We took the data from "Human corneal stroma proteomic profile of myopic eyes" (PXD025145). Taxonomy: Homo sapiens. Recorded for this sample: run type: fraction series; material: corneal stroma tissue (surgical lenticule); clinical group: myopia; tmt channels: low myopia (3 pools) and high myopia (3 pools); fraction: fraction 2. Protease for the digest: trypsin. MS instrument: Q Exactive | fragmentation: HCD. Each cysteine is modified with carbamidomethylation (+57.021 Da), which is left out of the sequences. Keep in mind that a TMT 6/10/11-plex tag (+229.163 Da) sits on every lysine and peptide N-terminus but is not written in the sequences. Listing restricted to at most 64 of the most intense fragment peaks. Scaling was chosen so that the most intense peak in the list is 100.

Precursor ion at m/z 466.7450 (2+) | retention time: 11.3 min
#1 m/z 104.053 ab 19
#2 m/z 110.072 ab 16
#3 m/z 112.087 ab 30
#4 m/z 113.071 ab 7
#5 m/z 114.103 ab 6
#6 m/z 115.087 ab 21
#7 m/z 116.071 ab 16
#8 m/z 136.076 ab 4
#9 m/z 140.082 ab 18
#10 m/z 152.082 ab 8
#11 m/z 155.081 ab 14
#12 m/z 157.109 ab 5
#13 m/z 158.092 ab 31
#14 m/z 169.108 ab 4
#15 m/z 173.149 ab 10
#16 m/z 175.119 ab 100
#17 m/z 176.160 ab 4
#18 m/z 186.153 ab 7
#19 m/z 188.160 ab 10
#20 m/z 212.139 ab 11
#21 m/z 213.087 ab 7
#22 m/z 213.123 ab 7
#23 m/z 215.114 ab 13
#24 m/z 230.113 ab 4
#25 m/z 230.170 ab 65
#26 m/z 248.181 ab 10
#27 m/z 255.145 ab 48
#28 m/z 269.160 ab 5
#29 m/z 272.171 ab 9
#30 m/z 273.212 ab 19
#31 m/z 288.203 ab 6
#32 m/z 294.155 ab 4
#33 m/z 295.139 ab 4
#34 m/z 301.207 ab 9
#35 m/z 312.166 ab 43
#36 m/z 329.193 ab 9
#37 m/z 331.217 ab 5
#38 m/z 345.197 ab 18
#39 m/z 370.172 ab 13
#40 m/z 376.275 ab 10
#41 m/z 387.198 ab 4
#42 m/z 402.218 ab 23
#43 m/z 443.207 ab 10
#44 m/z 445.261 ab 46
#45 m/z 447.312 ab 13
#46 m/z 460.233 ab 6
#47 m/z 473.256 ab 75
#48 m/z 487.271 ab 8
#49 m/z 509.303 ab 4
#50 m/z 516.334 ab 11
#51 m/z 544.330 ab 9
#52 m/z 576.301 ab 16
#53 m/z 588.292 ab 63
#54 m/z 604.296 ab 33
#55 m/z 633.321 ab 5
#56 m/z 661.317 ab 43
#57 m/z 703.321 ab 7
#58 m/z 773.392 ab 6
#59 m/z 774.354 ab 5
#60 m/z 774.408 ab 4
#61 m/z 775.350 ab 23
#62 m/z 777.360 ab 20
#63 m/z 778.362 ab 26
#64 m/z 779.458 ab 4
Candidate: DGAMGPR - 99%
Molecular formula: C35[13C]4H66N11[15N]O12S | Calculated monoisotopic mass: 931.4748 Da | Error: +0.6 ppm | Matched intensity: 64% | Bonds covered: 6 of 6 | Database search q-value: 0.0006
Peak labels:
#1 m/z 104.053 ab 19 assignment imm M
#2 m/z 110.072 ab 16 assignment unassigned
#3 m/z 112.087 ab 30 assignment imm R-NH3
#4 m/z 113.071 ab 7 assignment unassigned
#5 m/z 114.103 ab 6 assignment unassigned
#6 m/z 115.087 ab 21 assignment unassigned
#7 m/z 116.071 ab 16 assignment unassigned
#8 m/z 136.076 ab 4 assignment unassigned
#9 m/z 140.082 ab 18 assignment unassigned
#10 m/z 152.082 ab 8 assignment unassigned
#11 m/z 155.081 ab 14 assignment internal GP
#12 m/z 157.109 ab 5 assignment y1-H2O
#13 m/z 158.092 ab 31 assignment y1-NH3
#14 m/z 169.108 ab 4 assignment unassigned
#15 m/z 173.149 ab 10 assignment unassigned
#16 m/z 175.119 ab 100 assignment y1
#17 m/z 176.160 ab 4 assignment unassigned
#18 m/z 186.153 ab 7 assignment unassigned
#19 m/z 188.160 ab 10 assignment unassigned
#20 m/z 212.139 ab 11 assignment unassigned
#21 m/z 213.087 ab 7 assignment unassigned
#22 m/z 213.123 ab 7 assignment unassigned
#23 m/z 215.114 ab 13 assignment unassigned
#24 m/z 230.113 ab 4 assignment unassigned
#25 m/z 230.170 ab 65 assignment intact tag
#26 m/z 248.181 ab 10 assignment unassigned
#27 m/z 255.145 ab 48 assignment y2-NH3
#28 m/z 269.160 ab 5 assignment unassigned
#29 m/z 272.171 ab 9 assignment y2
#30 m/z 273.212 ab 19 assignment unassigned
#31 m/z 288.203 ab 6 assignment unassigned
#32 m/z 294.155 ab 4 assignment unassigned
#33 m/z 295.139 ab 4 assignment unassigned
#34 m/z 301.207 ab 9 assignment unassigned
#35 m/z 312.166 ab 43 assignment y3-NH3
#36 m/z 329.193 ab 9 assignment y3
#37 m/z 331.217 ab 5 assignment unassigned
#38 m/z 345.197 ab 18 assignment b1
#39 m/z 370.172 ab 13 assignment unassigned
#40 m/z 376.275 ab 10 assignment unassigned
#41 m/z 387.198 ab 4 assignment unassigned
#42 m/z 402.218 ab 23 assignment b2
#43 m/z 443.207 ab 10 assignment y4-NH3
#44 m/z 445.261 ab 46 assignment a3
#45 m/z 447.312 ab 13 assignment unassigned
#46 m/z 460.233 ab 6 assignment y4
#47 m/z 473.256 ab 75 assignment b3
#48 m/z 487.271 ab 8 assignment unassigned
#49 m/z 509.303 ab 4 assignment unassigned
#50 m/z 516.334 ab 11 assignment unassigned
#51 m/z 544.330 ab 9 assignment unassigned
#52 m/z 576.301 ab 16 assignment a4
#53 m/z 588.292 ab 63 assignment y6
#54 m/z 604.296 ab 33 assignment b4
#55 m/z 633.321 ab 5 assignment a5
#56 m/z 661.317 ab 43 assignment b5
#57 m/z 703.321 ab 7 assignment unassigned
#58 m/z 773.392 ab 6 assignment unassigned
#59 m/z 774.354 ab 5 assignment unassigned
#60 m/z 774.408 ab 4 assignment unassigned
#61 m/z 775.350 ab 23 assignment unassigned
#62 m/z 777.360 ab 20 assignment unassigned
#63 m/z 778.362 ab 26 assignment unassigned
#64 m/z 779.458 ab 4 assignment unassigned